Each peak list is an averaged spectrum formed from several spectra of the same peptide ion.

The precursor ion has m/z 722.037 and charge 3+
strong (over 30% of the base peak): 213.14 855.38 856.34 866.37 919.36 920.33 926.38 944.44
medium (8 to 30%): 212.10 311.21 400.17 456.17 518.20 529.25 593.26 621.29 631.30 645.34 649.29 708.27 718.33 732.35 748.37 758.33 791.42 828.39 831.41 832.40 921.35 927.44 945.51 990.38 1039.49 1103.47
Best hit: LVSEGYVLTVLAPNDEAM[+15.9949]AR
P(correct): 90%
Competing matches: nothing close
Molecular formula: C94H154N24O32S
Calculated mass: 2163.0882 Da
Bonds covered: 8 of 19
Residues the ladder does not order: L1-V2, S3-Y6, L8-V10, P13-N14, E16-R20
Peak annotations:
  213.14 b2
  593.26 y5
  621.29 a6
  631.30 b6-H2O
  649.29 b6
  708.27 y6
  748.37 b7
  758.33 y14^2+
  831.41 y15-NH3^2+ or y15-H2O^2+
  919.36 y8
  920.33 y8 13C
  944.44 b9-H2O
  945.51 b9-H2O 13C
  990.38 y9
  1103.47 y10

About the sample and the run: The sample originates from Zea mays. The fragmentation method was HCD. Fragments were measured at unit resolution, so match them within 0.5 m/z.